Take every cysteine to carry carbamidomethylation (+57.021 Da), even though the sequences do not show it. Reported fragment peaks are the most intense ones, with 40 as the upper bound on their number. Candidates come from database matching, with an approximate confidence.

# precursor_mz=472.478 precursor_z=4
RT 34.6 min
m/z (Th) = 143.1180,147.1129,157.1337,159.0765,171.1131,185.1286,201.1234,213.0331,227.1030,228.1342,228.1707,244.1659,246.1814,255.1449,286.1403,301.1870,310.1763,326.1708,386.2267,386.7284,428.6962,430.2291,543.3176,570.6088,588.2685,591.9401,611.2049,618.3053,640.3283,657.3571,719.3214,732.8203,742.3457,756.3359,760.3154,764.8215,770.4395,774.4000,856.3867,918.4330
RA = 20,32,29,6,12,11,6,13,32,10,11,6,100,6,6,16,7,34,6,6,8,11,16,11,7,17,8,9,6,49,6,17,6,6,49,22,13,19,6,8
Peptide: LGLM(ox)RDDTIHENDDVK
Match probability: 90%
Mods: oxidation on M4
Share of listed intensity explained: 33%
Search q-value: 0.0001
Organism: Bos taurus
Observed mass: 1885.883 Da
Order not shown by the fragments: L3-T8, E11-D14
Annotated peaks:
* 143.1180 = a2
* 147.1129 = y1
* 171.1131 = b2
* 228.1707 = y2-H2O
* 246.1814 = y2
* 428.6962 = y7 2+
* 591.9401 = y15 3+
* 719.3214 = y6
* 856.3867 = y7
* 918.4330 = b8
Apparently also in the isolation window: GDINIEGPK (2+, m/z 471.75): y2 244.1659, b3 286.1403, y3 301.1870, y4 430.2291, y5 543.3176, y6 657.3571, y7 770.4395

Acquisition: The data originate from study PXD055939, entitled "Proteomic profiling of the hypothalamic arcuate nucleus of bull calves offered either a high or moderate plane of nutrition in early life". Species of origin: Bos taurus. The study asks how a high versus moderate plane of nutrition from 2 to 12 weeks of age affects the proteome of the hypothalamic arcuate nucleus in dairy bull calves, in the context of earlier reproductive development. Arcuate nucleus tissue was collected at 12 weeks of age from calves in both diet groups and analysed by label-free proteomics, alongside miRNA and mRNA sequencing. Conditions of this sample: material: hypothalamic arcuate nucleus. The sample was digested using trypsin. MS instrument: Q Exactive HF | fragmentation: HCD.